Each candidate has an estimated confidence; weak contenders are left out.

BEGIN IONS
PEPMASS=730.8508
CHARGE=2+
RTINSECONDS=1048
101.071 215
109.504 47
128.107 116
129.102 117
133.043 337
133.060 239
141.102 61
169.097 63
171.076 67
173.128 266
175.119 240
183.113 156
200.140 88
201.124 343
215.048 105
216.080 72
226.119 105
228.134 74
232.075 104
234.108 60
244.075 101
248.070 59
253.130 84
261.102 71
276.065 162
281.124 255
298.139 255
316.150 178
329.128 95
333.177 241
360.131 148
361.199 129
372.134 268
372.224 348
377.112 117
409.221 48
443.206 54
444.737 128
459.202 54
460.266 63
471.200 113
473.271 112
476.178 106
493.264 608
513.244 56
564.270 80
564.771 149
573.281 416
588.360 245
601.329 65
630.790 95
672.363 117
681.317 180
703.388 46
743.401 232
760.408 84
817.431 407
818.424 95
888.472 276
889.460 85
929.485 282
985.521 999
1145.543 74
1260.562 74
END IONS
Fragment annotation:
175.119,y1
361.199,y2
460.266,y3
588.360,y4
703.388,y5
760.408,y6
817.431,y7
409.221,y7^2+
888.472,y8
444.737,y8^2+
985.521,y9
493.264,y9^2+
1145.543,y10
573.281,y10^2+
630.790,y11^2+
681.317,y12^2+
201.124,b2
316.150,b3
476.178,b4
564.270,y10-H2O^2+
564.771,y10-NH3^2+
183.113,b2-H2O
298.139,b3-H2O
173.128,a2
141.102,internal PA-CO
169.097,internal PA
226.119,internal PAG
248.070,internal DC(cam)-CO
276.065,internal DC(cam)
329.128,internal C(cam)PA
377.112,internal TDC(cam)
133.043,Imm-C(cam)
Suggested sequence: VTDC(cam)PAGGDKVWR (prob. 0.99)
Modified residues: carbamidomethylation on C4
Formula: C62H97N19O20S
Theoretical neutral mass: 1459.6878 Da
Error: -0.5 ppm
Cleavages seen: 12 of 12
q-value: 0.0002
Precursor neutral mass: 1459.687 Da
Order taken from the database: none

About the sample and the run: The sample originates from Salmo salar. Experimental condition: material: blood serum. Cleavage enzyme: trypsin. Fragmentation by HCD; spectra measured on Q Exactive.